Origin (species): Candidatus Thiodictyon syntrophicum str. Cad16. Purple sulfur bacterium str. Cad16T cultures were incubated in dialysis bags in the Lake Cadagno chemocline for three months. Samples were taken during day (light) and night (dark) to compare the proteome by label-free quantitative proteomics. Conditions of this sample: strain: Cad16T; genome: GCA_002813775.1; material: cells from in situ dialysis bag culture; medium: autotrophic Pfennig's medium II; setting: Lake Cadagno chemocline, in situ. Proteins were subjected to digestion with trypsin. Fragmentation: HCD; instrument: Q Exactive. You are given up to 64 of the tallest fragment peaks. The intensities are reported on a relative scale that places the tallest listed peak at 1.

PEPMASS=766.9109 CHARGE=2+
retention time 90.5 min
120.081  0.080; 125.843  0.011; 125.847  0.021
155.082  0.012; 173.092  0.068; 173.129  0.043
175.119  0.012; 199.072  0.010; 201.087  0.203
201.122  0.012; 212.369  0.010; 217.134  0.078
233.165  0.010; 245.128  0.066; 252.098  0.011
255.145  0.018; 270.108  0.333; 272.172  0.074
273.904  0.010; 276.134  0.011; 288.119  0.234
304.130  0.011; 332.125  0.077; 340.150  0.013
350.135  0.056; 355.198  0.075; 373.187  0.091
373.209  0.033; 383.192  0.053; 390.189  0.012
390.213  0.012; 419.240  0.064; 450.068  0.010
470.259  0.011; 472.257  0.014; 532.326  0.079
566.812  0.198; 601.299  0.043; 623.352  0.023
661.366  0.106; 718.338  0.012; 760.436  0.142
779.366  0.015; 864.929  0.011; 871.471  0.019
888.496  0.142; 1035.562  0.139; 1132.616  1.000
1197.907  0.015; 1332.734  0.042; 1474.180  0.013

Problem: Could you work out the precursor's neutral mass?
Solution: A neutral mass of 1531.807 Da follows from (m/z − 1.00728) × 2.

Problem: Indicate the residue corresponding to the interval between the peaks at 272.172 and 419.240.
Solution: For a gap of 147.068, the match is phenylalanine (F), with residue mass 147.068.

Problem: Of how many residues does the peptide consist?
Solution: Peptide length = 13 residues.

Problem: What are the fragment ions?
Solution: 120.081 is immonium F; 173.092 is a2; 173.129 is int(SL-CO); 175.119 is y1; 201.087 is b2; 201.122 is int(SL); 217.134 is int(PF-CO); 245.128 is int(PF); 255.145 is y2-NH3; 270.108 is b3-H2O; 272.172 is y2; 276.134 is int(FQ); 288.119 is b3; 373.187 is int(PFQ); 383.192 is b4-H2O; 419.240 is y3; 470.259 is int(QVEL); 472.257 is int(PFQV); 532.326 is y4; 566.812 is y9^2; 601.299 is int(PFQVE); 623.352 is y10^2; 661.366 is y5; 760.436 is y6; 871.471 is y7-NH3; 888.496 is y7; 1035.562 is y8; 1132.616 is y9; 1332.734 is y11

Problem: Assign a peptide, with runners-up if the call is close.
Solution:
#1 AESLPFQVELFPR | secure, 99%